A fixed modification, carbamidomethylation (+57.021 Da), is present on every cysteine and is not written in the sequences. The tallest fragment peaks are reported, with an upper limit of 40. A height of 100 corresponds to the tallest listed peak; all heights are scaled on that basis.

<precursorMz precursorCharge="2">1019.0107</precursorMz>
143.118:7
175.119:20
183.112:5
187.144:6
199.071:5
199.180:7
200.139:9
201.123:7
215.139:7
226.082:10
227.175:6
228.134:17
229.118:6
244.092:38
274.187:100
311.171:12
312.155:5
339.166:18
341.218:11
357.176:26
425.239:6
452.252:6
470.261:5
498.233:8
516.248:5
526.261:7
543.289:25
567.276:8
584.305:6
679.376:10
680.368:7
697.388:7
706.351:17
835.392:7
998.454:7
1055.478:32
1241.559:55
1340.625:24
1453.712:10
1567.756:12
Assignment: ENLLNLVWGYEYPGDVR - secure, 99%
PTMs: none
Elemental formula: C94H137N23O28
Calculated monoisotopic mass: 2036.0003 Da
Precursor mass error: +3.2 ppm
Bonds covered: 13 of 16
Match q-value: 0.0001
Residues the ladder does not order: E1-N2, P13-D15
Identified fragments:
175.119: y1
199.180: internal LL-CO
200.139: internal NL-CO
226.082: b2-H2O
227.175: internal LL
228.134: internal NL
244.092: b2
274.187: y2
339.166: b3-H2O
341.218: internal NLL
357.176: b3
452.252: b4-H2O
470.261: b4
526.261: y5-NH3
543.289: y5
567.276: b5-NH3
584.305: b5
679.376: b6-H2O
697.388: b6
706.351: y6
835.392: y7
998.454: y8
1055.478: y9
1241.559: y10
1340.625: y11
1453.712: y12
1567.756: y13

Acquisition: The sample analysed here came from Roseburia intestinalis L1-82. Sample details: strain: L1-82; genome: PRJNA30005; medium: YCFA with 0.5% glucose; time: mid-exponential phase. enzyme=trypsin. Measured on Q Exactive (HCD).